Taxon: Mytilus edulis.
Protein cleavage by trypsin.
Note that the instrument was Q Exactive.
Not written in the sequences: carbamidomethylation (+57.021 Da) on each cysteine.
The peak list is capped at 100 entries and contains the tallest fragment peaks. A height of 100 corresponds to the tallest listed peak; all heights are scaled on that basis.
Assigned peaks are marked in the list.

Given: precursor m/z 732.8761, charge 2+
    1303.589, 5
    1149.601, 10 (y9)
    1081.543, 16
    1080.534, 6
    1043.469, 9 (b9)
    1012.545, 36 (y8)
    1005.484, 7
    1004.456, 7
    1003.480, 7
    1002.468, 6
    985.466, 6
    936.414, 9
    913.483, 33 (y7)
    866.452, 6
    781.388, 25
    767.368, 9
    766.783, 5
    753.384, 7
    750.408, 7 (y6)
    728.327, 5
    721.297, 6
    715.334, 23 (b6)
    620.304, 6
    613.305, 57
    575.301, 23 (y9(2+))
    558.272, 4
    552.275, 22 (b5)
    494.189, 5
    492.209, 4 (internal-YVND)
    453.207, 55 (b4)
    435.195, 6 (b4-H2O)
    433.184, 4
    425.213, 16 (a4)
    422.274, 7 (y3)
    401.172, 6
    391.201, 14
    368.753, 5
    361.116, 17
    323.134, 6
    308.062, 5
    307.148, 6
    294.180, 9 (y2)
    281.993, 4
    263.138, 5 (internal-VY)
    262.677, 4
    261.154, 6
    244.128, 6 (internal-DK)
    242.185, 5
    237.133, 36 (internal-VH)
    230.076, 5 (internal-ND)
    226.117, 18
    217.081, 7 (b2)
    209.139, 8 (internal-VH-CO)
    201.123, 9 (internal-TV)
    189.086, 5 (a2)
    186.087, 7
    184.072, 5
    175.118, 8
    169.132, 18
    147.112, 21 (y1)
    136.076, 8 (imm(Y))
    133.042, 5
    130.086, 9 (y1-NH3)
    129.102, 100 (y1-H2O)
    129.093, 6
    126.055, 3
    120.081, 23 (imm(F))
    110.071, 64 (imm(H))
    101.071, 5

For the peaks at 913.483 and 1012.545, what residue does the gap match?
The spacing comes out at 99.062. That corresponds to valine (V), residue mass 99.068.

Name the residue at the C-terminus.
Lysine, written K.

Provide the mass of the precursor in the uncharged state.
1463.738 Da; that is (m/z − 1.00728) times 2.

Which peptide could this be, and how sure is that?
DTVHVYVNDKFK (prob. 0.99)

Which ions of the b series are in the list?
b2, b4, b5, b6 and b9.